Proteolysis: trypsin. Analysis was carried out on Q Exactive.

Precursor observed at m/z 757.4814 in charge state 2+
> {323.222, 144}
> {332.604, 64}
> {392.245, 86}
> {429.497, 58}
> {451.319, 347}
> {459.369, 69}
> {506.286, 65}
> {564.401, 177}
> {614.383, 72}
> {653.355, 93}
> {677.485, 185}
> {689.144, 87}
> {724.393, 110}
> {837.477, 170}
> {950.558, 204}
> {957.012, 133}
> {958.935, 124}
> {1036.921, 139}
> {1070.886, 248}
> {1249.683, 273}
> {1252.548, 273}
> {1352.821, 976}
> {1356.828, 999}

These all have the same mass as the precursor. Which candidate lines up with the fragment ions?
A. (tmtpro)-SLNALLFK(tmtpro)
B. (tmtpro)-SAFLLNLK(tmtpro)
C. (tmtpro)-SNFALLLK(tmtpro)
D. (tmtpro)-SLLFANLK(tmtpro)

Answer: C ((tmtpro)-SNFALLLK(tmtpro)). Looking at matched b and y ions, we get 2 for A, 4 for B, 9 for C and 4 for D.

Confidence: very strong, 99%
Labelled peaks: 392.245 b1, 451.319 y1, 506.286 b2, 564.401 y2, 653.355 b3, 677.485 y3, 724.393 b4, 837.477 b5, 950.558 b6